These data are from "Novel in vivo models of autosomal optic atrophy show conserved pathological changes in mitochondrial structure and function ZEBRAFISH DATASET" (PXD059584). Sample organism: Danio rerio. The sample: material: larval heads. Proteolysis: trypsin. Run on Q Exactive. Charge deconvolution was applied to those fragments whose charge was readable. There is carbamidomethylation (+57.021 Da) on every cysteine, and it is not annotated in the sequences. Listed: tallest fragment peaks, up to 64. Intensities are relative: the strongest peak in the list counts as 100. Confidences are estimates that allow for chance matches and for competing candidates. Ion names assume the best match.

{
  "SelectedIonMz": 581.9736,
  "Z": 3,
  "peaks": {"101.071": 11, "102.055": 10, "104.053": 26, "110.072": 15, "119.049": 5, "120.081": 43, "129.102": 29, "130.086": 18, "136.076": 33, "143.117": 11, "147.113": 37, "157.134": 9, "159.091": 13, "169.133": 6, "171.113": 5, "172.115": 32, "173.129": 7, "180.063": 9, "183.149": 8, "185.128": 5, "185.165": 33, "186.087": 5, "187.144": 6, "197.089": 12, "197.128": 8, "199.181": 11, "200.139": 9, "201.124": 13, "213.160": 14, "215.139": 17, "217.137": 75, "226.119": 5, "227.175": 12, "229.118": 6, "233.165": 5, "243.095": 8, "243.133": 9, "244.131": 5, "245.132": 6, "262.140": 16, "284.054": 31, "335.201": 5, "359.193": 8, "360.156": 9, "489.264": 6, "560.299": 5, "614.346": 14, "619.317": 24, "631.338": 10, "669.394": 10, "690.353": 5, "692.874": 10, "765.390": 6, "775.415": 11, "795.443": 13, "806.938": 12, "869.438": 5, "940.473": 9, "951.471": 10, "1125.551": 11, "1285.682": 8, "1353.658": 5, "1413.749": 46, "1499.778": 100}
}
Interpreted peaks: {"y1 +K": 147.113, "y2 +D": 262.140, "y4 +NL": 489.264, "y5 +A": 560.299, "y6 +A": 631.338, "y12": 1285.682, "y13^2 +V": 692.874, "y14 +D": 1499.778, "y15^2 +I": 806.938, "b2 +MI": 245.132, "b3 +D": 360.156, "y1-H2O": 129.102, "y1-NH3": 130.086, "y2-H2O": 244.131, "b12-H2O^2": 619.317, "a2": 217.137, "immonium E": 102.055, "immonium M": 104.053}
Potential peptides:
1. MIDVERANALAANLDK 0.99
Mods: none | Explained intensity: 41% | Bonds covered: 9 of 15 | Observed mass: 1742.899 Da | Termini: one end was not made by the enzyme | Order not shown by the fragments: E5-L10, N13-L14